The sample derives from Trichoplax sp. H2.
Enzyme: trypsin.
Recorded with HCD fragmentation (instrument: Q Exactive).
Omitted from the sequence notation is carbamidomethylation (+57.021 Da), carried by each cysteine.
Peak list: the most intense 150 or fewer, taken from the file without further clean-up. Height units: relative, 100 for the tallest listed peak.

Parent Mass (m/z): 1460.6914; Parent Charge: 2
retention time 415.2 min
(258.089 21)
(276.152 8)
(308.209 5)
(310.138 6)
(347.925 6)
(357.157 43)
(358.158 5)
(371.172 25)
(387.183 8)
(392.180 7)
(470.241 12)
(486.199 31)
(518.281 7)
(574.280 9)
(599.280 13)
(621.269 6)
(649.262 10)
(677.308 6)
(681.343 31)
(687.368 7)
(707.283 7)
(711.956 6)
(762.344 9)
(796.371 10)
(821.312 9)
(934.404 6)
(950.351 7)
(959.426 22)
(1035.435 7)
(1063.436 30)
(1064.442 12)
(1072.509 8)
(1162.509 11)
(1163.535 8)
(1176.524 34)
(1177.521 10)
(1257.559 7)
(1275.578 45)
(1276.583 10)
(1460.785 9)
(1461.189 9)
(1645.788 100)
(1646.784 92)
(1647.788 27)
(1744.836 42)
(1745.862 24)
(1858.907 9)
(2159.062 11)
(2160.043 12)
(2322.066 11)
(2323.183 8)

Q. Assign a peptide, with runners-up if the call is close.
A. IPCVEYGDEIVPETFVIYDYLEEK
Certainty: 0.99

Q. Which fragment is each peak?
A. y13 1645.788 | y13 isotope 1646.784 | b11 1275.578 | int PCV 357.157 | y14 1744.836 | b10 1176.524 | y5 681.343 | int PCVE 486.199 | b9 1063.436 | y13 2nd isotope 1647.788 | b3 371.172 | y7 959.426 | int PC 258.089 | b5 599.280 | b4 470.241 | b9 isotope 1064.442 | y18 2159.062 | y19 2322.066 | b11 isotope 1276.583 | int PCVEY 649.262 | y6 796.371 | b10 isotope 1177.521 | int PETFV 574.280 | b6 762.344 | y3-H2O 387.183 | y2 276.152 | y8 1072.509 | int PETFVI 687.368 | int VEY 392.180 | a9 1035.435 | b11-H2O 1257.559 | y4 518.281 | b8 934.404 | int DEI 358.158